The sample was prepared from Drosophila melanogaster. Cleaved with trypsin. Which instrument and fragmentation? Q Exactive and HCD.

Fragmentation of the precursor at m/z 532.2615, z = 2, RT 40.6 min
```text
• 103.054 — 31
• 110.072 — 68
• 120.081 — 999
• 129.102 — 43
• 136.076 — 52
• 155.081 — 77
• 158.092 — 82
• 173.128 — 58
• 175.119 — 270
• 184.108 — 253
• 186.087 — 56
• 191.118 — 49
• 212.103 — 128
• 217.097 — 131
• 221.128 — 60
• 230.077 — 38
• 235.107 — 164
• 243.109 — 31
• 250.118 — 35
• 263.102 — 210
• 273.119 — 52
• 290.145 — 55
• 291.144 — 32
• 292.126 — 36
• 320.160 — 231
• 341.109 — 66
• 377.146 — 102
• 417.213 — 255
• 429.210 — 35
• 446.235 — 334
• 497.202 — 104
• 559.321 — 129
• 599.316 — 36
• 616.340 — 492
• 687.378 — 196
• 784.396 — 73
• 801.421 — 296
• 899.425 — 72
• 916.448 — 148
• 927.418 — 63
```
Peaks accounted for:
120.08 immonium F
158.09 y1-NH3
175.12 y1
186.09 internal NA
230.08 internal DN
235.11 a2
243.11 internal NAG
263.10 b2
273.12 y2-NH3
290.15 y2
377.15 b3
429.21 y4-NH3
446.24 y4
559.32 y5
599.32 y6-NH3
616.34 y6
687.38 y7
784.40 y8-NH3
801.42 y8
899.43 y9-NH3
916.45 y9
Ranked matches:
1. FDNAGLGVDR | 99%
Molecular formula: C45H70N14O16
Theoretical neutral mass: 1062.5094 Da
Precursor error: -0.9 ppm
Intensity explained: 69%
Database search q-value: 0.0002
Protein's organism: Drosophila melanogaster
Order not shown by the fragments: G7-V8